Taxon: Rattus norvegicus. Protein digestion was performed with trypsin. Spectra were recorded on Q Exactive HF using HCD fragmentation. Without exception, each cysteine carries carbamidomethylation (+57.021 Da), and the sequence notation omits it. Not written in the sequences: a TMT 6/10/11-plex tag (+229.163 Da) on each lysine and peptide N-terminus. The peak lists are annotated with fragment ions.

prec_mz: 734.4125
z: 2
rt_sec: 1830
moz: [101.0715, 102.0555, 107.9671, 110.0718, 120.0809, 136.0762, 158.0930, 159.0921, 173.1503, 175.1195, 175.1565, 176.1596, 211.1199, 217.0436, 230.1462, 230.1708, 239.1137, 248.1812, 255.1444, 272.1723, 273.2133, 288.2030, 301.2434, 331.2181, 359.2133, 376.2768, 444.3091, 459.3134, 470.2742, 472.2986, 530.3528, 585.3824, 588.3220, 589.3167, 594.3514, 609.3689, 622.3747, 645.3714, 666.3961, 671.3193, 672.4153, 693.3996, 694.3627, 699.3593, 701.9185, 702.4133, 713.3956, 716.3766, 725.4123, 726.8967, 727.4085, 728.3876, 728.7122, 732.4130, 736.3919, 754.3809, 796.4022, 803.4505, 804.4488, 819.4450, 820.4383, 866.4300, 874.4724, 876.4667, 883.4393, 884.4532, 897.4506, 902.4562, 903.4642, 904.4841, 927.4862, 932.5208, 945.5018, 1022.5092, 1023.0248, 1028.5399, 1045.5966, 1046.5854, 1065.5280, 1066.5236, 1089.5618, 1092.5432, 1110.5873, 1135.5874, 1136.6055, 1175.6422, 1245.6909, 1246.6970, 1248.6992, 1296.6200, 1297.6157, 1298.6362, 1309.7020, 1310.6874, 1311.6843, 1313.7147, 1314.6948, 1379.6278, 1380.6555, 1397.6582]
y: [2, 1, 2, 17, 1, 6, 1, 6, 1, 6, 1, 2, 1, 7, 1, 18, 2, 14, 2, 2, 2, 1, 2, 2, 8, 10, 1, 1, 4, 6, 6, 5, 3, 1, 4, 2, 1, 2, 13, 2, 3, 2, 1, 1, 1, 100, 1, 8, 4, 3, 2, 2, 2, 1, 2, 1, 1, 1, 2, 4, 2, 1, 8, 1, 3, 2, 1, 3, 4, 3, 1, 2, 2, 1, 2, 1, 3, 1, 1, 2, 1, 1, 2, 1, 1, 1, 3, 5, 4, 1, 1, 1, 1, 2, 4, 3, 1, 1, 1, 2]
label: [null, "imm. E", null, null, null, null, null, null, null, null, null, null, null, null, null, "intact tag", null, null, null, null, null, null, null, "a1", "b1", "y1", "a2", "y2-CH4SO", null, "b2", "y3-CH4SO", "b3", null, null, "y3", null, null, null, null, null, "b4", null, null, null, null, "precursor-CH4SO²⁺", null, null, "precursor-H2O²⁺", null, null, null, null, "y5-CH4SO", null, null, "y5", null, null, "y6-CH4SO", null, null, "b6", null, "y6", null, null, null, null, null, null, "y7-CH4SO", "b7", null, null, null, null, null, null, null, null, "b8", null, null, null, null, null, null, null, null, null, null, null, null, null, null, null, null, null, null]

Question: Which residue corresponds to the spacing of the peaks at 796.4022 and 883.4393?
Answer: It works out to 87.0371, which fits serine (S) (residue mass 87.0320).

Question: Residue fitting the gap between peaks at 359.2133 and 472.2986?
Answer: Taking the difference yields 113.0853, in agreement with leucine or isoleucine (L/I), residue mass 113.0841.

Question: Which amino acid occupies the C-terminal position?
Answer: Lysine [K].

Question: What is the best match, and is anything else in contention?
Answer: ELLSSDAM(ox)K
Match probability: 99%